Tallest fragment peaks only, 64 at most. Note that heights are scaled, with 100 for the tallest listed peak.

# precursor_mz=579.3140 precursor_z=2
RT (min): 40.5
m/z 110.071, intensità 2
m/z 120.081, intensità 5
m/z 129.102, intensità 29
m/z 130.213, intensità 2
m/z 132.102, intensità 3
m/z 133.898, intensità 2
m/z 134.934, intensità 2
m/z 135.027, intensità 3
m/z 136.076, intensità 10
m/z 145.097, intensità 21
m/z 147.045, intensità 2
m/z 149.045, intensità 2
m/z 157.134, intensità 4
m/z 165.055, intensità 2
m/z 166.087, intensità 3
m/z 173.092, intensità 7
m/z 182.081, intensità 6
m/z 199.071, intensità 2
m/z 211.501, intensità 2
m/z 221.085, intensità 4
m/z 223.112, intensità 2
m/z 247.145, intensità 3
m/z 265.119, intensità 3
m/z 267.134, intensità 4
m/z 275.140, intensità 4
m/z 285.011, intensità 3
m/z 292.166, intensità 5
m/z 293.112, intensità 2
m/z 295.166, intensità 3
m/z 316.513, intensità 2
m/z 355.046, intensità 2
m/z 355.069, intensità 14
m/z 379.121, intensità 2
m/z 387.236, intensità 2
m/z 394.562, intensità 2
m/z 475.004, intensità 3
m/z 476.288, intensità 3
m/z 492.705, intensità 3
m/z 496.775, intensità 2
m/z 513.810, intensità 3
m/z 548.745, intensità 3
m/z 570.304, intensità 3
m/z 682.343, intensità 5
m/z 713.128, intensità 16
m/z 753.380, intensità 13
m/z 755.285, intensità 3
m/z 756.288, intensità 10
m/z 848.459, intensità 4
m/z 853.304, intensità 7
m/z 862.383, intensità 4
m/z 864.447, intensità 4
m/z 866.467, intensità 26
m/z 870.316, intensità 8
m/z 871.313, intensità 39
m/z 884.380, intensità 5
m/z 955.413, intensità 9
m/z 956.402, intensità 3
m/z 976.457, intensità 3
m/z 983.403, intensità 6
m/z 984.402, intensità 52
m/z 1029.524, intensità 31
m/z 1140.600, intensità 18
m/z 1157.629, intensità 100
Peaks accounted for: immonium F = 120.081; immonium Y = 136.076; y1 = 166.087; y2 = 267.134; b2-17 = 275.140; b2 = 292.166; b3-18 = 387.236; b4 = 476.288; b9^2 = 496.775; prec-18^2 = 570.304; y6 = 682.343; y7 = 753.380; y8-18 = 848.459; y8 = 866.467; y9 = 1029.524; prec = 1157.629
Matches:
1) KYLAKTGETF: confident, 99%
Modifications: none; Theoretical neutral mass: 1156.6128 Da; Error: +0.5 ppm; Explained intensity: 40%; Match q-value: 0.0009; From protein: Dedicator of cytokinesis protein 1 (DOCK1, Q14185)

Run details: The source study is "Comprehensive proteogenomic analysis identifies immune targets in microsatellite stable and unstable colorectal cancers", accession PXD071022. Organism(s): Homo sapiens. Sample details: material: primary tumor tissue (large intestine); clinical group: colorectal adenocarcinoma; extract: HLA class I peptides (W6/32 immunoprecipitation). No enzymatic digestion preceded the measurement of these peptides. The mass spectrometer was Orbitrap Ascend.